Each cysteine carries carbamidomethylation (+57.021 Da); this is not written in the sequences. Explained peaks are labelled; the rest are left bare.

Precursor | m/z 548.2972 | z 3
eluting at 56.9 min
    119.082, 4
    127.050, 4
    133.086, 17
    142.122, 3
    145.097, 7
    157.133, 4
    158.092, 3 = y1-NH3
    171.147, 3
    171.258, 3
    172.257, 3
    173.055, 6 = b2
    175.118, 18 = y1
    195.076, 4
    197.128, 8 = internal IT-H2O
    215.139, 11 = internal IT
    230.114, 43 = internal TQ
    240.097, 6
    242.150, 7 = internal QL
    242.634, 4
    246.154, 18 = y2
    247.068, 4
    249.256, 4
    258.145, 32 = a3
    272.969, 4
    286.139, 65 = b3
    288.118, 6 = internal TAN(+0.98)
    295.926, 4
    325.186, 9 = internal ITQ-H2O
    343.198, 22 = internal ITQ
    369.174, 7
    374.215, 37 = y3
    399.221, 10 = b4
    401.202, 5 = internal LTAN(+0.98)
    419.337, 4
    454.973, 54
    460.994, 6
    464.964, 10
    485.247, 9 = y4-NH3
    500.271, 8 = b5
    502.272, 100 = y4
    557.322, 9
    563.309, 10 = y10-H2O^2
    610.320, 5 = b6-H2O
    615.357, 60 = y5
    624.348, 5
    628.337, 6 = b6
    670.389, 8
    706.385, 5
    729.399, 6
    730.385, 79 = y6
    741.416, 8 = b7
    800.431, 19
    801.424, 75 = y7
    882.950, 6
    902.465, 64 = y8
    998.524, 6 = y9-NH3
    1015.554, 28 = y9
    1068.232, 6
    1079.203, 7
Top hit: DGIITQLTAN(+0.98)LQQAR - 0.99
Elemental formula: C69H119N21O25 | Calculated mass: 1641.8686 Da | Backbone bonds with an ion: 13 of 14 | Organism: Homo sapiens

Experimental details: Sample origin: Homo sapiens. The digestion used trypsin. MS2 fragmentation method: HCD.